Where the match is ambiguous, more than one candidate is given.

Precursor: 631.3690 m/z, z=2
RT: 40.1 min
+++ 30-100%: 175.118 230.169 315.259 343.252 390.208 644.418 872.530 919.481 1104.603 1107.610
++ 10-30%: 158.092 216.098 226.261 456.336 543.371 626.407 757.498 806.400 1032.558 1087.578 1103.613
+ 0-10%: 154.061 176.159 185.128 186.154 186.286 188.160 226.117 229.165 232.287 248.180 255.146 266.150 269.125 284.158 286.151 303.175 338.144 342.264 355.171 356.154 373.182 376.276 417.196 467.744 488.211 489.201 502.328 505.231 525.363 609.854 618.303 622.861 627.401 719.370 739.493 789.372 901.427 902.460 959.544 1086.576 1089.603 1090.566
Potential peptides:
- [TMT6plex]-ILSTIDSQR	near certain, 99%
Chemical formula: C51[13C]4H97N14[15N]O18; Backbone bonds with an ion: 8 of 8; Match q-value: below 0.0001; Protein: UPF0606 protein KIAA1549L (KIAA1549L, Q6ZVL6); Organism: Homo sapiens; Residues the ladder does not order: none
Interpreted peaks: 175.12 -> y1 +R; 303.18 -> y2 +Q; 390.21 -> y3 +S; 505.23 -> y4 +D; 719.37 -> y6 +TI; 806.40 -> y7 +S; 919.48 -> y8 +L; 343.25 -> b1 +[TMT6plex]-I; 456.34 -> b2 +L; 543.37 -> b3 +S; 644.42 -> b4 +T; 757.50 -> b5 +I; 872.53 -> b6 +D; 959.54 -> b7 +S; 158.09 -> y1-NH3; 286.15 -> y2-NH3; 373.18 -> y3-NH3; 488.21 -> y4-NH3; 789.37 -> y7-NH3; 902.46 -> y8-NH3; 525.36 -> b3-H2O; 626.41 -> b4-H2O; 739.49 -> b5-H2O; 315.26 -> a1; 622.86 -> precursor-NH3 2+; 216.10 -> int SQ; 417.20 -> int STID; 230.17 -> whole tag

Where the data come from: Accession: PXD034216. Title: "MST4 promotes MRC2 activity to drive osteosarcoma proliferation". The material is from Homo sapiens. The sample: strain: SaOS-2; material: osteosarcoma cells; tmt mix: MST4 overexpression and empty vector control, three replicates each. Proteins were cut into peptides with trypsin. Data were collected with HCD fragmentation on Orbitrap Fusion.